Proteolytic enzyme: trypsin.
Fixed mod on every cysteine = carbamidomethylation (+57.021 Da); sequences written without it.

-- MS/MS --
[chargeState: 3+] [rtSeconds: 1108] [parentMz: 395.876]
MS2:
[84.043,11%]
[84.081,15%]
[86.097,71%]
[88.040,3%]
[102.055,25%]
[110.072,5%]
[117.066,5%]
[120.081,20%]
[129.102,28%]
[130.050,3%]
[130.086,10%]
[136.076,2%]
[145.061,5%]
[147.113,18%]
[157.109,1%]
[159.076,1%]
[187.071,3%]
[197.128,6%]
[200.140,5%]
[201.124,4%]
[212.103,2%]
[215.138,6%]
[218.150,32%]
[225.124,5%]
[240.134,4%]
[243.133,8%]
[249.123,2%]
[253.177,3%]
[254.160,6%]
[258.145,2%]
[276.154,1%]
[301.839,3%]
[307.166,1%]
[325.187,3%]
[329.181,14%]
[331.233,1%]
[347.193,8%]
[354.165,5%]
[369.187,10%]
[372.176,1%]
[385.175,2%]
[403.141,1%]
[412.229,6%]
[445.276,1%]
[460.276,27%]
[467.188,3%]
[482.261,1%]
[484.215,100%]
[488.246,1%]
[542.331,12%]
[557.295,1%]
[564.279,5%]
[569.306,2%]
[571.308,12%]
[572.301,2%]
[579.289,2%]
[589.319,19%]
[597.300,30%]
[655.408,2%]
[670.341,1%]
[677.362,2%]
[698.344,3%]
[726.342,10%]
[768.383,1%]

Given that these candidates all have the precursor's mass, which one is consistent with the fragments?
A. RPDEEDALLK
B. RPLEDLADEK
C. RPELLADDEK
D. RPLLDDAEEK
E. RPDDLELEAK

Answer: E, RPDDLELEAK. b and y ions matched to peaks: 3 for A, 3 for B, 3 for C, 3 for D and 10 for E.

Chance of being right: 99%
Assignments: 84.043 imm E-H2O, 84.081 imm K-NH3, 86.097 imm L/I, 88.040 imm D, 102.055 imm E, 129.102 y1-H2O, 130.086 y1-NH3, 147.113 y1, 200.140 y2-H2O, 201.124 y2-NH3, 215.138 internal-LE-CO, 218.150 y2, 225.124 internal-LE-H2O, 243.133 internal-LE, 254.160 b2, 329.181 y3-H2O, 347.193 y3, 354.165 internal-ELE-H2O, 369.187 b3, 372.176 internal-ELE, 460.276 y4, 467.188 b4-NH3, 484.215 b4, 569.306 a5, 571.308 y5-H2O, 579.289 b5-H2O, 589.319 y5, 597.300 b5, 698.344 a6, 726.342 b6